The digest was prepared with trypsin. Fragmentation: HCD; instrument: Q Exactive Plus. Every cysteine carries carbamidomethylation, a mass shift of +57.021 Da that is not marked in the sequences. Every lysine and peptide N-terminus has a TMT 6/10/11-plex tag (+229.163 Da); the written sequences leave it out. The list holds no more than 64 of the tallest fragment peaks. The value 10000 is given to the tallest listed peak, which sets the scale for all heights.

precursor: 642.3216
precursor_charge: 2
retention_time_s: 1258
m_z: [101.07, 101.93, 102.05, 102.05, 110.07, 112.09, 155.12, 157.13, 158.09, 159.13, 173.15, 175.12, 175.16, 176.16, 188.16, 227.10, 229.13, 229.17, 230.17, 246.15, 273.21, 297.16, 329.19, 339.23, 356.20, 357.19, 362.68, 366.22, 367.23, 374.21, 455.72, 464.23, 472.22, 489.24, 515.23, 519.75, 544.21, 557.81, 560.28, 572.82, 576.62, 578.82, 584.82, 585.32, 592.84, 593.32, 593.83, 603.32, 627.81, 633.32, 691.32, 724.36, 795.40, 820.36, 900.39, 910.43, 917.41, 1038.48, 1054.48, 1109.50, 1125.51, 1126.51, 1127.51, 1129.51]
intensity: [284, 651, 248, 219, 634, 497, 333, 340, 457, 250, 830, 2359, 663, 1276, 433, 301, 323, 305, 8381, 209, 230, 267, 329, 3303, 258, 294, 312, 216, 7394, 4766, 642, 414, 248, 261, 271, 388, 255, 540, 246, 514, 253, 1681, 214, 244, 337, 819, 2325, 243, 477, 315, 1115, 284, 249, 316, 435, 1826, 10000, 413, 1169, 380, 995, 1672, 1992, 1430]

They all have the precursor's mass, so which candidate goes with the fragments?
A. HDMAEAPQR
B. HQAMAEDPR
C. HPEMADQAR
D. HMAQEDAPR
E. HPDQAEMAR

C fits best. b and y ions that find a matching peak: 3 for A, 3 for B, 17 for C, 3 for D and 7 for E.

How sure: high
Ions assigned: 101.07 -> imm Q | 102.05 -> imm E | 110.07 -> imm H | 112.09 -> imm R-NH3 | 158.09 -> y(1)-NH3 | 175.12 -> y(1) | 227.10 -> internal PE | 229.13 -> y(2)-NH3 | 230.17 -> whole tag | 246.15 -> y(2) | 339.23 -> a(1) | 356.20 -> y(3)-H2O | 357.19 -> y(3)-NH3 | 362.68 -> b(4)(2+) | 367.23 -> b(1) | 374.21 -> y(3) | 455.72 -> b(6)(2+) | 472.22 -> y(4)-NH3 | 489.24 -> y(4) | 519.75 -> b(7)(2+) | 544.21 -> internal PEMAD | 560.28 -> y(5) | 593.32 -> b(3) | 633.32 -> parent-H2O(2+) | 691.32 -> y(6) | 724.36 -> b(4) | 795.40 -> b(5) | 820.36 -> y(7) | 900.39 -> y(8)-NH3 | 910.43 -> b(6) | 917.41 -> y(8) | 1038.48 -> b(7)